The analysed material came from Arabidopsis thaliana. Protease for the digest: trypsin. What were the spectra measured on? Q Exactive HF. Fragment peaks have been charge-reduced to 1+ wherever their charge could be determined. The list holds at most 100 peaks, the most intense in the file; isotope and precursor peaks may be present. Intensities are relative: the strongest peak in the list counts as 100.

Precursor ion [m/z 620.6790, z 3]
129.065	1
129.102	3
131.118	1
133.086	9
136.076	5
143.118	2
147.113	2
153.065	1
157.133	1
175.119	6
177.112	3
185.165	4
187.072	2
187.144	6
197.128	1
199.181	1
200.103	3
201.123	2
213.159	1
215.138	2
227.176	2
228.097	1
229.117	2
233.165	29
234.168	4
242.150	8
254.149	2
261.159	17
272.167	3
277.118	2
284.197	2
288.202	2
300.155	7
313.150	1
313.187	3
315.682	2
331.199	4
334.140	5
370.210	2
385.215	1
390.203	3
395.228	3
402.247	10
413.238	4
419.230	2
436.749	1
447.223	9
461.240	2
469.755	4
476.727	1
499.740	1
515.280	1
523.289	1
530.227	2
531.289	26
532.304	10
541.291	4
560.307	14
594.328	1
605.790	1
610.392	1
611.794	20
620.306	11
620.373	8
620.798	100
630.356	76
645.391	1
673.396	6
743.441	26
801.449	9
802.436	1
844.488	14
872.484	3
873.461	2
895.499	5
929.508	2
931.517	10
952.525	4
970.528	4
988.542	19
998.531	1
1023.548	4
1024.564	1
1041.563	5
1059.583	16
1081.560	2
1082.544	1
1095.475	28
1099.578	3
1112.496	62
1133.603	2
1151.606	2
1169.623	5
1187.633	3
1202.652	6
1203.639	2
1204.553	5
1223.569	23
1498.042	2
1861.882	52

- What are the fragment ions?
  175.119 y1, 288.202 y2, 402.247 y3, 531.289 y4, 630.356 y5, 315.682 y5²⁺, 743.441 y6, 844.488 y7, 931.517 y8, 988.542 y9, 1059.583 y10, 1187.633 y11, 594.328 y11²⁺, 261.159 b2, 390.203 b3, 447.223 b4, 560.307 b5, 673.396 b6, 801.449 b7, 872.484 b8, 929.508 b9, 385.215 y3-NH3, 970.528 y9-H2O, 1041.563 y10-H2O, 1169.623 y11-H2O, 998.531 b10-H2O, 1099.578 b11-H2O, 233.165 a2, 419.230 a4, 129.065 AG internal, 185.165 IV-CO internal, 187.072 EG internal, 187.144 TI-CO internal, 197.128 TI-H2O internal, 199.181 IL-CO internal, 200.103 QA internal, 201.123 VE-CO internal, 213.159 IV internal, 215.138 TI internal, 227.176 IL internal, 229.117 VE internal, 242.150 LQ internal, 277.118 FE internal, 284.197 GIL internal, 300.155 EGI internal, 313.187 LQA internal, 334.140 FEG internal, 370.210 LQAG internal, 413.238 EGIL internal, 234.168 a2 M+1

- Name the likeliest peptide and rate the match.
  LFEGILQAGSTIVENLR
Assignment confidence: firm, 99%

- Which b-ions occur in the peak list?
  b2, b3, b4, b5, b6, b7, b8 and b9.

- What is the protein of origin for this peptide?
  Acetyl-CoA carboxylase 1 (ACC1, Q38970), residues 1970 to 1986; the same sequence is also encoded elsewhere (other genes: 3).

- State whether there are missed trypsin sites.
  Missed sites: 0.

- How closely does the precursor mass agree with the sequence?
  The m/z should be 620.6790 in theory, so the error is 0.0 ppm.